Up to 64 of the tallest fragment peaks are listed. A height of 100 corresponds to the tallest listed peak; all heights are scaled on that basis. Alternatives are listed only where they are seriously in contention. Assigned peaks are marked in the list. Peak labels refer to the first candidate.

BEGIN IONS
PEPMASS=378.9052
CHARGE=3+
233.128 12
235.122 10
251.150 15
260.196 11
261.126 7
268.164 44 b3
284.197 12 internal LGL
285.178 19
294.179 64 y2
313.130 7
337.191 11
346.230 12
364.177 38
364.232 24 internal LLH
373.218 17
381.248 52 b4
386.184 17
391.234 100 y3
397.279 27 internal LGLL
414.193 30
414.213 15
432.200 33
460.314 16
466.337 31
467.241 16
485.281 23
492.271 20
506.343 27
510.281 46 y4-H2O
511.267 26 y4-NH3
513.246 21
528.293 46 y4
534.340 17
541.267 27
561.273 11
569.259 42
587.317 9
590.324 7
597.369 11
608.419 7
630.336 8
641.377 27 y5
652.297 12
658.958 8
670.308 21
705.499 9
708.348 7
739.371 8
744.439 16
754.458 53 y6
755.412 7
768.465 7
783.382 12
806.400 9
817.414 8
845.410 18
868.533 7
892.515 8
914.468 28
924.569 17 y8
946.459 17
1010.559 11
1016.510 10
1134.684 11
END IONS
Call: PLGLLLHPFK (firm)
Modifications: none; Precursor mass error: -2.0 ppm; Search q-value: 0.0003; Protein match: Protein transport protein Sec24A (Sec24a, Q3U2P1); Species: Mus musculus; Observed mass: 1133.694 Da; Termini: one end was not made by the enzyme

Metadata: organism=Mus musculus. Recorded for this sample: treatment: proximity-dependent biotinylation of Lima1 interactors; extract: anti-biotin antibody enrichment of biotinylated peptides. Proteins were proteolysed with trypsin. Mass spectrometer used: timsTOF Pro. Note that fragments of known charge are reported as if singly charged.